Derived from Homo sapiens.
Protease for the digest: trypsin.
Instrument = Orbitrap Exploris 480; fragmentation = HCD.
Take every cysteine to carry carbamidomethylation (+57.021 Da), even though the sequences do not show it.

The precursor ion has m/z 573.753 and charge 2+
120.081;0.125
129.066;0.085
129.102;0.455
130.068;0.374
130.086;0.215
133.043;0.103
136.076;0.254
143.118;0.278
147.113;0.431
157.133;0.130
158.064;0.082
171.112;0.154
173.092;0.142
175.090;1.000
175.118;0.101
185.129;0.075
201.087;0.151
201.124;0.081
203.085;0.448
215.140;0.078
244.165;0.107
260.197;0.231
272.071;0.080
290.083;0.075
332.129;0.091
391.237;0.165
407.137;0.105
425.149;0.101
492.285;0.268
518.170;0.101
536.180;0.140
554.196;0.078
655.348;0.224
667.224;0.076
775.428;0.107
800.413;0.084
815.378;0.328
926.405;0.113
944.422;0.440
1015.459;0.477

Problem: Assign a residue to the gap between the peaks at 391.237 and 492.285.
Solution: The gap is 101.048, which matches threonine (T), residue mass 101.048.

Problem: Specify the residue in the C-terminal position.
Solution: K, that is, lysine.

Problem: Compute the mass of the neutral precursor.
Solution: In daltons, 1145.491, from (m/z − 1.00728) × 2.

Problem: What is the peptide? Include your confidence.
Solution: MAECYTMLK (high)

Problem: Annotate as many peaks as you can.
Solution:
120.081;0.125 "?"
129.066;0.085 "?"
129.102;0.455 "y1-H2O"
130.068;0.374 "?"
130.086;0.215 "y1-NH3"
133.043;0.103 "imm(C(cam))"
136.076;0.254 "imm(Y)"
143.118;0.278 "?"
147.113;0.431 "y1"
157.133;0.130 "?"
158.064;0.082 "?"
171.112;0.154 "?"
173.092;0.142 "AE-CO internal"
175.090;1.000 "a2"
175.118;0.101 "?"
185.129;0.075 "?"
201.087;0.151 "AE internal"
201.124;0.081 "?"
203.085;0.448 "b2"
215.140;0.078 "?"
244.165;0.107 "?"
260.197;0.231 "y2"
272.071;0.080 "EC-H2O internal"
290.083;0.075 "EC internal"
332.129;0.091 "b3"
391.237;0.165 "y3"
407.137;0.105 "CYT-H2O internal"
425.149;0.101 "CYT internal"
492.285;0.268 "y4"
518.170;0.101 "?"
536.180;0.140 "?"
554.196;0.078 "?"
655.348;0.224 "y5"
667.224;0.076 "?"
775.428;0.107 "?"
800.413;0.084 "?"
815.378;0.328 "y6"
926.405;0.113 "y7-H2O"
944.422;0.440 "y7"
1015.459;0.477 "y8"

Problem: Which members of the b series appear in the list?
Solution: b2 and b3.

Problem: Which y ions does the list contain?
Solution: y1, y2, y3, y4, y5, y6, y7 and y8.

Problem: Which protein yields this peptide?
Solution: Anaphase-promoting complex subunit 7 (ANAPC7, Q9UJX3), residues 108 to 116.